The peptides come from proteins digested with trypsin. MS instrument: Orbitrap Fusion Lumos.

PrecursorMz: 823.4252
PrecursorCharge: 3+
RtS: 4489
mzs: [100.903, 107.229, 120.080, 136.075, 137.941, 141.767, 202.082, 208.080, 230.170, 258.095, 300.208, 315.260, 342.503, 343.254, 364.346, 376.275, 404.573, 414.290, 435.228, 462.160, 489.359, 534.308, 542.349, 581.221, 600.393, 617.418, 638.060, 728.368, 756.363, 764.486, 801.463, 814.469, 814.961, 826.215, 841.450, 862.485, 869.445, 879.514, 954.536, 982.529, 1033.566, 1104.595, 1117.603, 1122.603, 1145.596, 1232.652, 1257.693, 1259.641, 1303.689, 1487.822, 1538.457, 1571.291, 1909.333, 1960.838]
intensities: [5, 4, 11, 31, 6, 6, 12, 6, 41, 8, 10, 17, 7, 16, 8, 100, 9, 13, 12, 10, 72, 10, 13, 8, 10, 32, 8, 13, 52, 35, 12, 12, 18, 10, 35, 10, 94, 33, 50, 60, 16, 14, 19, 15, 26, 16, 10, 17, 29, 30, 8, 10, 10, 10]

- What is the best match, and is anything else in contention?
  TSRPENAIIYNSNEDFQIK[TMT6plex] (99%)

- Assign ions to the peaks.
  [(376.275, "y1"), (869.445, "b8"), (489.359, "y2"), (982.529, "b9"), (756.363, "b7"), (954.536, "a9"), (230.170, "whole tag"), (841.450, "a8"), (764.486, "y4"), (879.514, "y5"), (617.418, "y3"), (136.075, "Y immonium"), (1145.596, "b10"), (1117.603, "a10"), (1259.641, "b11"), (1122.603, "y7"), (1104.595, "y7-H2O"), (728.368, "a7"), (435.228, "b8²⁺"), (202.082, "int NS"), (120.080, "F immonium"), (862.485, "y5-NH3"), (600.393, "y3-NH3")]

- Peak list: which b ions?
  b7, b8, b9, b10 and b11.

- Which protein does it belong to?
  Transketolase (TKT, A0ABI7YVR3), residues 535 to 553.

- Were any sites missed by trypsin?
  It has none.